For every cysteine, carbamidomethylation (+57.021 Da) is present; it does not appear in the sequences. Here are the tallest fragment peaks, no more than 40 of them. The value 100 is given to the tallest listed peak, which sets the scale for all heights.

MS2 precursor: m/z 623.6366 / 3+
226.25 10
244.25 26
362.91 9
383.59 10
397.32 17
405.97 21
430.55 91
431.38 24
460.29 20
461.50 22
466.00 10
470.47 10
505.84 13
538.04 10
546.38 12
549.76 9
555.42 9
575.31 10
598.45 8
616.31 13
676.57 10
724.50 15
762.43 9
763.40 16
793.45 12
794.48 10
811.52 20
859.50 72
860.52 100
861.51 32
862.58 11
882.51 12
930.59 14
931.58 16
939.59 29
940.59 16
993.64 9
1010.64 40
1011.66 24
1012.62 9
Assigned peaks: y2 at 244.25, y4 at 460.29, y7 at 762.43, y8 at 859.50, y8(2+) at 430.55, y9 at 930.59, y9(2+) at 466.00, b2 at 226.25, b7 at 724.50, b7(2+) at 362.91, b8 at 811.52, b9 at 939.59, b9(2+) at 470.47, b10 at 1010.64, b10(2+) at 505.84, b8-H2O at 793.45, b9-H2O(2+) at 461.50, b9 M+1 at 940.59, b10 M+1 at 1011.66
Assignment: KPPTANN(deam)SQAPSTNSEPK (about even); or KPPTAN(deam)NSQAPSTNSEPK (about even)
Species: Homo sapiens

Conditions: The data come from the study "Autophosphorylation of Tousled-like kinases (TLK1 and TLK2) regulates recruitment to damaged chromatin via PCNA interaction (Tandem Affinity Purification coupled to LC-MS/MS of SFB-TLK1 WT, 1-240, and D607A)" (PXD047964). The sample derives from Homo sapiens. Digest: trypsin. The peptides were measured on Orbitrap Fusion Lumos. Fragment masses are of low resolution, good to about 0.5 m/z.